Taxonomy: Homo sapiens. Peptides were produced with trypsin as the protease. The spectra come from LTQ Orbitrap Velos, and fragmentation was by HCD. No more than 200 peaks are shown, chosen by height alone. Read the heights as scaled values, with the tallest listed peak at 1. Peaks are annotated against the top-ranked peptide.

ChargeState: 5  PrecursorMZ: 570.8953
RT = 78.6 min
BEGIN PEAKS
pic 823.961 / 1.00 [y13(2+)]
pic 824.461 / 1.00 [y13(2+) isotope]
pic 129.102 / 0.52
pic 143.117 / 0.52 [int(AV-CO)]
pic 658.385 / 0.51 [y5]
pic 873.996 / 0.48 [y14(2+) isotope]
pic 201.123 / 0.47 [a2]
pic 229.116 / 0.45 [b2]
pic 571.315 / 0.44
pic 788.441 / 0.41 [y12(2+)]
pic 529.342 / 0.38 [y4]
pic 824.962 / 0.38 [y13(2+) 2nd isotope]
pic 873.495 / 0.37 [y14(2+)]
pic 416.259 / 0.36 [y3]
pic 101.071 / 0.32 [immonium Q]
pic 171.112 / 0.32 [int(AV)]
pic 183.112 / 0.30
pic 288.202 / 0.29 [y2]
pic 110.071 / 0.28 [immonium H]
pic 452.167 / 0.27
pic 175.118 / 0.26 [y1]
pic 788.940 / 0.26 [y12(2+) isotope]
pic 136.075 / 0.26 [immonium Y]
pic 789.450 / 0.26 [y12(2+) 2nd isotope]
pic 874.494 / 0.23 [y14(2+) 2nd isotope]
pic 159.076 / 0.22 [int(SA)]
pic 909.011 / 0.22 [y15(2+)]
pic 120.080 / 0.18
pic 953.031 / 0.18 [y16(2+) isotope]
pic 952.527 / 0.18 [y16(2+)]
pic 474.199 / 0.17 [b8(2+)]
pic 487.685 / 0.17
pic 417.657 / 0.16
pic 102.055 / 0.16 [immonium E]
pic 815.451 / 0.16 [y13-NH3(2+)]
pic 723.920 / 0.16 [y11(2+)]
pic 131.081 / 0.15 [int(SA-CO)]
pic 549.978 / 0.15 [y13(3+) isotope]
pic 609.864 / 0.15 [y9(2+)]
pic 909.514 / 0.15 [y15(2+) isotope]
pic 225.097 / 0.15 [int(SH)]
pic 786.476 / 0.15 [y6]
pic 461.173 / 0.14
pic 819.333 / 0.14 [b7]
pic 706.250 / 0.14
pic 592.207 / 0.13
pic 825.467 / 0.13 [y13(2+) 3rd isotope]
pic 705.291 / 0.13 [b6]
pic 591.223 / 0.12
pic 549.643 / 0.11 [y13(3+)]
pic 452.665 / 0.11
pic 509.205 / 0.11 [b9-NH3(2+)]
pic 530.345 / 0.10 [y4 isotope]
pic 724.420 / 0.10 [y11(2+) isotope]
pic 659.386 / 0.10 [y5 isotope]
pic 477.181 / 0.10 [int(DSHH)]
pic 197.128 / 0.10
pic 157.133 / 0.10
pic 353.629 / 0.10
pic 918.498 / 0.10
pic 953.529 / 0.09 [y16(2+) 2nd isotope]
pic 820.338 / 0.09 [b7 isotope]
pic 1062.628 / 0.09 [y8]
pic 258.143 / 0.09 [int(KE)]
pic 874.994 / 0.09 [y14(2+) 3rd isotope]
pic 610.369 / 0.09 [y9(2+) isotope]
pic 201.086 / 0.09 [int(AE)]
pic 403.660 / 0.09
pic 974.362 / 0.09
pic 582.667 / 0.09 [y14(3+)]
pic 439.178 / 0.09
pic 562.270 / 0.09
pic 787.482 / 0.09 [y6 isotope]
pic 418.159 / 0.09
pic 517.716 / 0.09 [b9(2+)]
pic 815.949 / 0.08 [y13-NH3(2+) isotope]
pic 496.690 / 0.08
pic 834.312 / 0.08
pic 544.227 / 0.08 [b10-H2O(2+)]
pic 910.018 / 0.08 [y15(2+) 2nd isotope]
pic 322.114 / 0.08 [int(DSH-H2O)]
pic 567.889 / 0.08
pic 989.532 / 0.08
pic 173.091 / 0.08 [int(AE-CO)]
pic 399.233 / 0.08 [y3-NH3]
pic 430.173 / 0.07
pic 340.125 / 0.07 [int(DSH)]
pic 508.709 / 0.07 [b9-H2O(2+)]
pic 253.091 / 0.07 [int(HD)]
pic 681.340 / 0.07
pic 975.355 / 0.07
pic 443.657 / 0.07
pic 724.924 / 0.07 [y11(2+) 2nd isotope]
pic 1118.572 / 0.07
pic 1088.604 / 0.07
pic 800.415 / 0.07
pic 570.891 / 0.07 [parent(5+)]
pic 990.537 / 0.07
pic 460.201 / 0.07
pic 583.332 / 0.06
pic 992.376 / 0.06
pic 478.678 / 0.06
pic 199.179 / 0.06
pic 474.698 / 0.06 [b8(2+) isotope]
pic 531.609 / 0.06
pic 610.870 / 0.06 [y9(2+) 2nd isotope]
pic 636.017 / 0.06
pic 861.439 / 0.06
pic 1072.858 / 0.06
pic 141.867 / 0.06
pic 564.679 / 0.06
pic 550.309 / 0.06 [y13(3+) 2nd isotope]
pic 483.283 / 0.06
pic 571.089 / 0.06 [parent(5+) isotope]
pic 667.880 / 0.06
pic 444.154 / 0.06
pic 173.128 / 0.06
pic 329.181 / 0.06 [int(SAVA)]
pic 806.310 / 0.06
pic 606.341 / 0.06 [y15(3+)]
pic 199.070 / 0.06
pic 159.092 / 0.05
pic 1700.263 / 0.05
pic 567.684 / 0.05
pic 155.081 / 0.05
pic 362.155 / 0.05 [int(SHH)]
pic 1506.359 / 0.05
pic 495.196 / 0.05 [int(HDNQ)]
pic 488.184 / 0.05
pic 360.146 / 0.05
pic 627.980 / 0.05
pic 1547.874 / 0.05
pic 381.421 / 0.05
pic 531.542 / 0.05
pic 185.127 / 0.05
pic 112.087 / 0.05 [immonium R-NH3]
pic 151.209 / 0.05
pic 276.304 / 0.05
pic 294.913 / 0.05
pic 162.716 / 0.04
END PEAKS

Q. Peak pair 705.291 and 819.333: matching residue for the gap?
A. The residue matching the gap of 114.042 is asparagine (N), residue mass 114.043.

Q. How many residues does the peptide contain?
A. The peptide is 24 residues long.

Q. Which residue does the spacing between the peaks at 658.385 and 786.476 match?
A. For a gap of 128.091, the match is lysine (K), with residue mass 128.095.

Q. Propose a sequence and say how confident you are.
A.
  IDSHHDNQSAVAELDRLYKELQLR - 99%

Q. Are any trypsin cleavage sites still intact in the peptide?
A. Number missed: 2, directly after R16 and K19.